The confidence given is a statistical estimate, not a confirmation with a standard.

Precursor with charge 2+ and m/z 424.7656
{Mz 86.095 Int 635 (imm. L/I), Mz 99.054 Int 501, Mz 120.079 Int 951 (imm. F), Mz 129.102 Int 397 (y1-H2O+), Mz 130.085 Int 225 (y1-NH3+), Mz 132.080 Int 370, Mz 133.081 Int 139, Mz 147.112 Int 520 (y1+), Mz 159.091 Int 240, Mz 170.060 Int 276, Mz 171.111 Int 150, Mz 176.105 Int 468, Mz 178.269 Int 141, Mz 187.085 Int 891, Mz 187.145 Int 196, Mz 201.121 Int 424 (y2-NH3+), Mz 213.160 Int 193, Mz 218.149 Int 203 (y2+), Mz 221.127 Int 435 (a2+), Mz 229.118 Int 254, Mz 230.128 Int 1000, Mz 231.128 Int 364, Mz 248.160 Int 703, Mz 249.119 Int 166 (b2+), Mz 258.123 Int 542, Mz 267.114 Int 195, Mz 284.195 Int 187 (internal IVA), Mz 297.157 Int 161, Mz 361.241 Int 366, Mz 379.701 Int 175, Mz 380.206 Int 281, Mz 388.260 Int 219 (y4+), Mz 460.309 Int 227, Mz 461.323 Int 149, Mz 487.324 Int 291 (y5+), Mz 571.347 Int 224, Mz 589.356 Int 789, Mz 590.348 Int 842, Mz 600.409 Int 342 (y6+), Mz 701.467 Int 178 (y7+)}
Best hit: FTIVAVAK [0.99]
Modifications: none | Matched intensity: 34% | Cleavages seen: 6 of 7 | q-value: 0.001 | Precursor neutral mass: 847.517 Da

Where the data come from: Recorded for this sample: organism: Saccharomyces cerevisiae. The proteins underwent trypsin digestion. Dissociation method: HCD.